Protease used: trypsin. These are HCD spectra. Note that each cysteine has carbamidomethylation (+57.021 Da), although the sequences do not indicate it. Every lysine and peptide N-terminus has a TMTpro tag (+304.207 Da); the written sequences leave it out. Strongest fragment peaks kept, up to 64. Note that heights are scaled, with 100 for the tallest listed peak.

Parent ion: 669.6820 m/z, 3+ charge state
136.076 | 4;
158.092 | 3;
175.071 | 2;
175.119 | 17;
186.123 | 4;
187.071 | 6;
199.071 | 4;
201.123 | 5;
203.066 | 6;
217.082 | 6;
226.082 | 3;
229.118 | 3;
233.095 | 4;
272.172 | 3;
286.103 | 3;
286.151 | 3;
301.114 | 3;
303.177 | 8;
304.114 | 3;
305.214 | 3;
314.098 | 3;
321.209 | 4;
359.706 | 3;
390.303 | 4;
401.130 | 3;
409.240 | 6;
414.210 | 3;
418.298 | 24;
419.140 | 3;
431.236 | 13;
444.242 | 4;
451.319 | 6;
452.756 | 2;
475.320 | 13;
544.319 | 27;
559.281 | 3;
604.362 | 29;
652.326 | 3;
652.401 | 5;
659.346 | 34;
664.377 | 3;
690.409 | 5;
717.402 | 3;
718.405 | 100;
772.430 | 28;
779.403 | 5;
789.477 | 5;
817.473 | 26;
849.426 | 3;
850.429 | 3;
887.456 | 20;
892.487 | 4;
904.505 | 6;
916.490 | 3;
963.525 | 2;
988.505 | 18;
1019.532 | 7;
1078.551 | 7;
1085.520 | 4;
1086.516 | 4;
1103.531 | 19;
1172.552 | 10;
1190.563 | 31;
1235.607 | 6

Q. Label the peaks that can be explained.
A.
175.119  y1 +R
303.177  y2 +Q
431.236  y3 +Q
544.319  y4 +L
659.346  y5 +D
772.430  y6 +L
887.456  y7 +D
988.505  y8 +T
1103.531  y9 +D
1190.563  y10 +S
418.298  b1 +I
475.320  b2 +G
604.362  b3 +E
718.405  b4 +N
817.473  b5 +V
904.505  b6 +S
1019.532  b7 +D
1235.607  b9 +TD
158.092  y1-NH3
286.151  y2-NH3
414.210  y3-NH3
1085.520  y9-H2O
1172.552  y10-H2O
390.303  a1
690.409  a4
789.477  a5
175.071  internal-SD-CO
187.071  internal-GE
199.071  internal-DT-H2O
201.123  internal-DL-CO
203.066  internal-SD
217.082  internal-DT
229.118  internal-DL
286.103  internal-SDT-H2O
301.114  internal-GEN
304.114  internal-SDT
419.140  internal-SDTD
305.214  tag ion
1086.516  y9-H2O M+1

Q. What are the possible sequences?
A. IGENVSDTDLDLQQR, probability 99%

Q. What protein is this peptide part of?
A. Gamma-tubulin complex component 6 (Tubgcp6, G5E8P0), residues 1213 to 1227.

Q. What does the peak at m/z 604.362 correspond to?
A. You are looking at b3 at m/z 604.362, which corresponds to the first 3 residues (IGE), charge 1+.